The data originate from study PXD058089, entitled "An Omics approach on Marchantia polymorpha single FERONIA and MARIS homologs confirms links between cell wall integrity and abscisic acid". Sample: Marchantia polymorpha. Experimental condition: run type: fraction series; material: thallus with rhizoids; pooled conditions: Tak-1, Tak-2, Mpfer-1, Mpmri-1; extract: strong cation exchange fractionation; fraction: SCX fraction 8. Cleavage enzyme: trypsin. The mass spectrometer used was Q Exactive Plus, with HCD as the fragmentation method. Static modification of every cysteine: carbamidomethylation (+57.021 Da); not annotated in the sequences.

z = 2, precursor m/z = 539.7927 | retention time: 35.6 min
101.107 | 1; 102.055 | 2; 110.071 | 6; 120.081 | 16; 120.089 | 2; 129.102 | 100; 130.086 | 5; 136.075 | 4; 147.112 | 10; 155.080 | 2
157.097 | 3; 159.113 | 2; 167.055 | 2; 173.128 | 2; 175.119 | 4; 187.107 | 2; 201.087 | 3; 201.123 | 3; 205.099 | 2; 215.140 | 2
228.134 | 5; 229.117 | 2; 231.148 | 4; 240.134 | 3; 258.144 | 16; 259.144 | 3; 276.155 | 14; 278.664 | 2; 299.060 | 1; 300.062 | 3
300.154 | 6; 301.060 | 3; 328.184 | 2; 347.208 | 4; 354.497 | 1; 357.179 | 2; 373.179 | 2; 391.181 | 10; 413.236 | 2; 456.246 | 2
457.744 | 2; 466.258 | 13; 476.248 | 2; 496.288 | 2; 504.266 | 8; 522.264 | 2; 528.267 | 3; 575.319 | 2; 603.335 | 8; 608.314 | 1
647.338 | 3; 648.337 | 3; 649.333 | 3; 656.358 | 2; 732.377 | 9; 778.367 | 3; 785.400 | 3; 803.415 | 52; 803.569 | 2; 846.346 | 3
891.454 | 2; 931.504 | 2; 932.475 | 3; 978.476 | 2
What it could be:
1. FKAEVIDEK | 0.99
Elemental formula: C49H79N11O16
Calculated mass: 1077.5706 Da
Mass error: +0.2 ppm
Share of listed intensity explained: 64%
Bond coverage: 7 of 8
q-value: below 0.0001
Precursor neutral mass: 1077.571 Da
Residues the ladder does not order: K2-A3
Marked peaks:
101.107 | 1 = imm K; 102.055 | 2 = imm E; 110.071 | 6 = n/a; 120.081 | 16 = imm F; 120.089 | 2 = n/a; 129.102 | 100 = y1-H2O; 130.086 | 5 = y1-NH3; 136.075 | 4 = n/a; 147.112 | 10 = y1; 155.080 | 2 = n/a
157.097 | 3 = n/a; 159.113 | 2 = n/a; 167.055 | 2 = n/a; 173.128 | 2 = n/a; 175.119 | 4 = n/a; 187.107 | 2 = n/a; 201.087 | 3 = AE internal; 201.123 | 3 = EV-CO internal; 205.099 | 2 = n/a; 215.140 | 2 = n/a
228.134 | 5 = n/a; 229.117 | 2 = EV internal; 231.148 | 4 = n/a; 240.134 | 3 = n/a; 258.144 | 16 = y2-H2O; 259.144 | 3 = b2-NH3; 276.155 | 14 = y2; 278.664 | 2 = n/a; 299.060 | 1 = n/a; 300.062 | 3 = n/a
300.154 | 6 = AEV internal; 301.060 | 3 = n/a; 328.184 | 2 = VID internal; 347.208 | 4 = b3; 354.497 | 1 = n/a; 357.179 | 2 = n/a; 373.179 | 2 = n/a; 391.181 | 10 = y3; 413.236 | 2 = AEVI internal; 456.246 | 2 = n/a
457.744 | 2 = y8-NH3(2+); 466.258 | 13 = y8(2+); 476.248 | 2 = b4; 496.288 | 2 = n/a; 504.266 | 8 = y4; 522.264 | 2 = n/a; 528.267 | 3 = n/a; 575.319 | 2 = b5; 603.335 | 8 = y5; 608.314 | 1 = n/a
647.338 | 3 = n/a; 648.337 | 3 = n/a; 649.333 | 3 = n/a; 656.358 | 2 = n/a; 732.377 | 9 = y6; 778.367 | 3 = n/a; 785.400 | 3 = y7-H2O; 803.415 | 52 = n/a; 803.569 | 2 = n/a; 846.346 | 3 = n/a
891.454 | 2 = n/a; 931.504 | 2 = y8; 932.475 | 3 = b8; 978.476 | 2 = n/a